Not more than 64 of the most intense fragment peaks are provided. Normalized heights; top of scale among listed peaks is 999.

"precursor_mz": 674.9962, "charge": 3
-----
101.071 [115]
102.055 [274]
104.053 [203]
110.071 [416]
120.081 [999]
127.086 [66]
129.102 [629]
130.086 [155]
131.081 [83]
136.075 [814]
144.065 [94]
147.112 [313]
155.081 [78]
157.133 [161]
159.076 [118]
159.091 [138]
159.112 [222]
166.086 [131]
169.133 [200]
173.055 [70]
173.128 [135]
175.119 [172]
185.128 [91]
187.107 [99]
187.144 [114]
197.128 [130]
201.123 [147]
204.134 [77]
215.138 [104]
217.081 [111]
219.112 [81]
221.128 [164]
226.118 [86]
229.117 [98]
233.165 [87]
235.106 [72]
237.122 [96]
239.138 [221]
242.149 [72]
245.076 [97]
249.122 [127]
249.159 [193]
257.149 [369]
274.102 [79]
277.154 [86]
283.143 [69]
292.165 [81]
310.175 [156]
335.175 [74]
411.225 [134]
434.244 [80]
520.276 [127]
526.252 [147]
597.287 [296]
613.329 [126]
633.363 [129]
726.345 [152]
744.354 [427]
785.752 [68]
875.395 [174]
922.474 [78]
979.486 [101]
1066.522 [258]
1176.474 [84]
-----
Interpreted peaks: y1 147.112; y2 310.175; y3 411.225; y4 526.252; y5 597.287; y6 744.354; y7 875.395; b2 277.154; b4 520.276; b5 633.363; y1-H2O 129.102; y1-NH3 130.086; y2-H2O 292.165; y6-H2O 726.345; a2 249.159; internal-TG-CO 131.081; internal-TG 159.076; internal-GD 173.055; internal-IT-CO 187.144; internal-IT-H2O 197.128; internal-DI-CO 201.123; internal-IT 215.138; internal-DT 217.081; internal-FA 219.112; internal-DI 229.117; internal-DE 245.076; internal-TGD 274.102; imm E 102.055; imm M 104.053; imm F 120.081; imm Y 136.075
Hits:
#1 IYKDIITGDEMFADTYK, 0.99
Elemental formula: C92H139N19O30S; Calculated mass: 2021.9656 Da; Precursor mass error: +0.6 ppm; Observed mass: 2021.967 Da

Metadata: Taxonomy: Drosophila melanogaster. Cleaved with trypsin. Fragmentation by HCD; spectra measured on Q Exactive.